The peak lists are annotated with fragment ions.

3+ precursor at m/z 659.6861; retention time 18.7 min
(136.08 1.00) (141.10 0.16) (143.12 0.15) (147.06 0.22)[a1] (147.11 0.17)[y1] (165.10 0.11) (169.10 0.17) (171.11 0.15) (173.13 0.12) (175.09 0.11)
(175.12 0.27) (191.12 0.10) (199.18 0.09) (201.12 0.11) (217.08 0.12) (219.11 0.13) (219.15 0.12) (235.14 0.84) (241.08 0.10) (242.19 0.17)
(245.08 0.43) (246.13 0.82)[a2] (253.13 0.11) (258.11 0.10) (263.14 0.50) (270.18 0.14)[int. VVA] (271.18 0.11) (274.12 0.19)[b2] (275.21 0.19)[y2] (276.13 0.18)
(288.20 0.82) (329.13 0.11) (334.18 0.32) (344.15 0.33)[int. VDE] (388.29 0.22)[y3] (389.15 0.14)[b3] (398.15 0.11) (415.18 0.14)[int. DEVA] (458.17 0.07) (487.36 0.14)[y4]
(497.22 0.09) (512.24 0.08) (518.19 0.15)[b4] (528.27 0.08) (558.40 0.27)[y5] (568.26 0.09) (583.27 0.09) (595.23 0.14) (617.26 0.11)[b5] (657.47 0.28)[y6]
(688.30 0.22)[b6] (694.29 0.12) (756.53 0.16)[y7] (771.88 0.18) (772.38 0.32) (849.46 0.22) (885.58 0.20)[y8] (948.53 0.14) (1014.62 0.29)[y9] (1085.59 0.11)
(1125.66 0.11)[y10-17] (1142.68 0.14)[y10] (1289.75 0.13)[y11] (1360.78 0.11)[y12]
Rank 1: C(+71.04)VDEVAFQEEVVAVLKK
Match confidence: 75%
Neutral mass: 1976.036 Da

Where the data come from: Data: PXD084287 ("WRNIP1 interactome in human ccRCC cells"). Sample organism: Homo sapiens. WRNIP1 was immunoprecipitated from human clear cell renal cell carcinoma 786-O cells, treated with the proteasome inhibitor MG132, to identify its binding partners by mass spectrometry. Sample conditions: strain: 786-O; material: cell lysate immunoprecipitate; health: clear cell renal cell carcinoma; treatment: MG132; time: 6 h; extract: anti-WRNIP1 immunoprecipitation. Digestion of the proteins employed trypsin. Fragmentation by HCD; spectra measured on Q Exactive HF.